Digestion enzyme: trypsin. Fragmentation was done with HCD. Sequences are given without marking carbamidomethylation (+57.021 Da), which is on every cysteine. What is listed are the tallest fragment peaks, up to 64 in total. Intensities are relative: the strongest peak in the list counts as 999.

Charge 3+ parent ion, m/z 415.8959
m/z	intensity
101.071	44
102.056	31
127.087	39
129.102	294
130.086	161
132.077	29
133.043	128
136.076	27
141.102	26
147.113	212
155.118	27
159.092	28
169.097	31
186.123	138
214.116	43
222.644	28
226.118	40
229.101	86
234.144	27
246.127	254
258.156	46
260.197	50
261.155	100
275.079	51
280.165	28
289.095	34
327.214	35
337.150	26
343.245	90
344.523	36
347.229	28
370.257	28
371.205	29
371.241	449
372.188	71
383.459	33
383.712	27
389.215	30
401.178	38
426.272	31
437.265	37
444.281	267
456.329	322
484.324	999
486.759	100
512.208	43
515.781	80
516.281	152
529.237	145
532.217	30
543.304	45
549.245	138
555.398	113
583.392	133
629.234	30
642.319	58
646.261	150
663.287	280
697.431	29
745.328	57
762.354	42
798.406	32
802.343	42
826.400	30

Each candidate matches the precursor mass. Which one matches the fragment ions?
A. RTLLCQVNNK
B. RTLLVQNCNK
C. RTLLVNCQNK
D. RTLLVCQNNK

RTLLVNCQNK, candidate C.

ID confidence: 0.99
Peak assignments: immonium Q = 101.07 | y1-18 = 129.10 | y1-17 = 130.09 | immonium C(cam) = 133.04 | y1 = 147.11 | b3^2+ = 186.12 | b2 = 258.16 | y2 = 261.16 | int NC = 275.08 | int CQ = 289.10 | a3 = 343.25 | y3-18 = 371.21 | b3 = 371.24 | y3-17 = 372.19 | y3 = 389.22 | a4 = 456.33 | b4 = 484.32 | y4-17 = 532.22 | y4 = 549.25 | a5 = 555.40 | b5 = 583.39 | y5-17 = 646.26 | y5 = 663.29 | b6 = 697.43 | y6-17 = 745.33 | y6 = 762.35